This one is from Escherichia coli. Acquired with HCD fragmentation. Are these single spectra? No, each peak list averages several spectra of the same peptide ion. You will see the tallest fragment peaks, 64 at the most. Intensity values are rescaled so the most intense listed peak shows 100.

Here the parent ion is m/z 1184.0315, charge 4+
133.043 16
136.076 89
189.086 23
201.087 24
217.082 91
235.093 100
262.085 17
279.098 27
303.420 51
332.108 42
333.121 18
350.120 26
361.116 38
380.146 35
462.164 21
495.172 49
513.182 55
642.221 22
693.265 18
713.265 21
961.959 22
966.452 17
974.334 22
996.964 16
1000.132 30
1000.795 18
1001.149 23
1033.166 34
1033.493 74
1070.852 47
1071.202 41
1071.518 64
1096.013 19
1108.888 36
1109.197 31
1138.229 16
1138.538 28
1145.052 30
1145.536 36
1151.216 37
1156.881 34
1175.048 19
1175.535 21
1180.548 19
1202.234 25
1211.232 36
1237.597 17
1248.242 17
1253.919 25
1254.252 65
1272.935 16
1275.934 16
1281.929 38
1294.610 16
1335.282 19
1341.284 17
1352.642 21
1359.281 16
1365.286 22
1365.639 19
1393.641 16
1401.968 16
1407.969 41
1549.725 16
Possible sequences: {"GTC(cam)QTYILGQRDGKAETYFVALDDTGHVINSGYQTC(cam)AEYDTD": "probable, 90%"}
PTMs: carbamidomethylation on C3 and carbamidomethylation on C36; Theoretical neutral mass: 4732.0970 Da; Explained intensity: 68%; Bond coverage: 16 of 41; Source protein: Osmotically-inducible putative lipoprotein OsmE (osmE, P0ADB1); Location: 66-107; Taxon: Escherichia coli
Annotated peaks: imm. C(cam) at 133.04 | imm. Y at 136.08 | internal-AE at 201.09 | y(2)-H2O+ at 217.08 | y(2)+ at 235.09 | internal-TC(cam) at 262.09 | internal-YD at 279.10 | y(3)-H2O+ at 332.11 | internal-TC(cam)A at 333.12 | y(3)+ at 350.12 | internal-C(cam)AE at 361.12 | internal-YDT at 380.15 | internal-TC(cam)AE at 462.16 | y(4)-H2O+ at 495.17 | y(4)+ at 513.18 | y(5)+ at 642.22 | b(6)-H2O+ at 693.27 | y(6)+ at 713.27 | y(8)+ at 974.33 | b(27)+++ at 1000.13 | b(28)+++ at 1033.17 | b(28)+++ 13C at 1033.49 | b(29)+++ at 1070.85 | b(29)+++ 13C at 1071.20 | b(29)+++ 13C2 at 1071.52 | b(30)+++ at 1108.89 | b(20)++ at 1145.05 | b(20)++ 13C at 1145.54 | b(32)+++ at 1156.88 | b(21)++ at 1180.55 | b(33)+++ at 1211.23 | b(34)+++ at 1253.92 | b(34)+++ 13C at 1254.25 | b(23)++ at 1294.61 | a(12)+ at 1365.64 | b(12)+ at 1393.64